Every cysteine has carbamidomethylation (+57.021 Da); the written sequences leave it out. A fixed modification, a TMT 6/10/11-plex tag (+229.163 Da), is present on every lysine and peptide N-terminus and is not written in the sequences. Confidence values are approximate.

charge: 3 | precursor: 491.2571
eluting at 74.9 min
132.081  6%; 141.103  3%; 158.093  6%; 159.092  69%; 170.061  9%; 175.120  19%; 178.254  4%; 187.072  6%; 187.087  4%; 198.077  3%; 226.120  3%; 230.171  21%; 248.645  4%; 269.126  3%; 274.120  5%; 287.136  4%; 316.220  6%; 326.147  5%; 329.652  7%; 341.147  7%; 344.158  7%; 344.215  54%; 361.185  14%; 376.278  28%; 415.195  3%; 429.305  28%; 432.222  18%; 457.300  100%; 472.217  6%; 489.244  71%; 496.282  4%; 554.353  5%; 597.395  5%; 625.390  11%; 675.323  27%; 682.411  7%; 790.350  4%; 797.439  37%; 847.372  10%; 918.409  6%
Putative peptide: NLPAGDWGAGER
P(correct): 99%
Modified residues: only the fixed ones
Chemical formula: C61[13C]4H99N18[15N]O20
Theoretical neutral mass: 1470.7418 Da
Share of listed intensity explained: 88%
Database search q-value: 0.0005
From protein: Hydroxypyruvate isomerase (Dhaf_1174, B8G117)
Species: Desulfitobacterium hafniense
Precursor neutral mass: 1470.749 Da
Peptide ends: one end was not made by the enzyme
Order taken from the database: G10-E11
Marked peaks: 175.120 -> y1; 361.185 -> y3; 432.222 -> y4; 489.244 -> y5; 675.323 -> y6; 790.350 -> y7; 847.372 -> y8; 918.409 -> y9; 344.215 -> b1; 457.300 -> b2; 554.353 -> b3; 625.390 -> b4; 682.411 -> b5; 797.439 -> b6; 158.093 -> y1-NH3; 287.136 -> y2-NH3; 344.158 -> y3-NH3; 415.195 -> y4-NH3; 472.217 -> y5-NH3; 329.652 -> y6-NH3^2+; 316.220 -> a1; 429.305 -> a2; 597.395 -> a4; 187.072 -> int. GE; 226.120 -> int. PAG; 341.147 -> int. PAGD; 159.092 -> immonium W; 230.171 -> intact tag

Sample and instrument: Taxonomy: Desulfitobacterium hafniense DCB-2. Conditions of this sample: strain: DCB-2; material: cells; extract: OFF-Gel peptide fraction; fraction: 02. Protease: trypsin. Instrument: Orbitrap Fusion Lumos, HCD.